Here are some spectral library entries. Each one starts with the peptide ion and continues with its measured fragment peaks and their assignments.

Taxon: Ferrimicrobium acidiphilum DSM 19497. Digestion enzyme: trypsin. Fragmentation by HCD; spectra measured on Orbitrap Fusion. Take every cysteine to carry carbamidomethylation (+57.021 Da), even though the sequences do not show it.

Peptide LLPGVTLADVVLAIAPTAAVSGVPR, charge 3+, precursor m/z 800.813
173.382: 55
173.400: 229
199.180: 62 = a2
225.171: 17
227.174: 64 = b2
233.518: 18
247.524: 17
272.172: 68 = y2
341.286: 22
367.233: 21 = internal LPGV
398.171: 22
419.761: 19
426.745: 21
428.262: 37 = y4
471.616: 19
477.772: 156 = y10(2+)
483.287: 158
513.285: 40 = y11(2+)
515.294: 84 = y5
518.805: 221
539.832: 36
575.347: 114
596.367: 37
610.863: 29
611.368: 33
614.359: 45 = y6
622.690: 20
631.891: 29
632.388: 31
685.402: 84 = y7
708.425: 35
723.949: 27
736.414: 31
753.419: 58
756.435: 58 = y8
852.481: 118
857.482: 44 = y9
954.536: 999 = y10
964.542: 43
965.564: 141
979.588: 42 = b10
1025.573: 262 = y11
1036.604: 269
1078.648: 68 = b11
1138.658: 111 = y12
1149.683: 94
1191.729: 52 = b12
1209.690: 75 = y13
1220.728: 105
1262.765: 93 = b13
1421.835: 37 = y15
Assignment confidence: very strong, 99%

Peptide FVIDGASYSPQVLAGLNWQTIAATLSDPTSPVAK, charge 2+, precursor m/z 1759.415
173.404: 403
197.129: 36 = internal PV
226.118: 81 = internal PQ
226.368: 38
242.944: 41
247.146: 49 = b2
260.420: 39
295.477: 38
325.187: 77 = internal PQV
412.218: 41 = internal SPQV
414.272: 300 = y4
438.274: 66 = internal PQVL
479.227: 55
490.229: 45
501.305: 97 = y5
596.032: 44
596.350: 68
603.317: 104 = b6
681.393: 53 = y7-H2O
690.345: 75 = b7
699.406: 999 = y7
764.361: 52
814.433: 165 = y8
836.395: 52
853.419: 72 = b8
901.464: 314 = y9
905.415: 63
922.427: 109 = b9-H2O
940.444: 177 = b9
1014.553: 239 = y10
1115.597: 421 = y11
1147.564: 48
1165.578: 61
1186.635: 318 = y12
1246.608: 79 = b12-H2O
1257.673: 588 = y13
1264.641: 113
1290.204: 207
1370.756: 167 = y14
1372.742: 68
1377.702: 71 = b13
1449.747: 73 = y28-NH3(2+)
1471.802: 182 = y15
1472.809: 193 = y15 isotope
1583.866: 48
1599.851: 121 = y16
1600.854: 164 = b16-H2O
1619.863: 48
1785.902: 66
1786.952: 140
1883.972: 64
1899.982: 151 = y18
1900.987: 195 = y18 isotope
Assignment confidence: very strong, 99%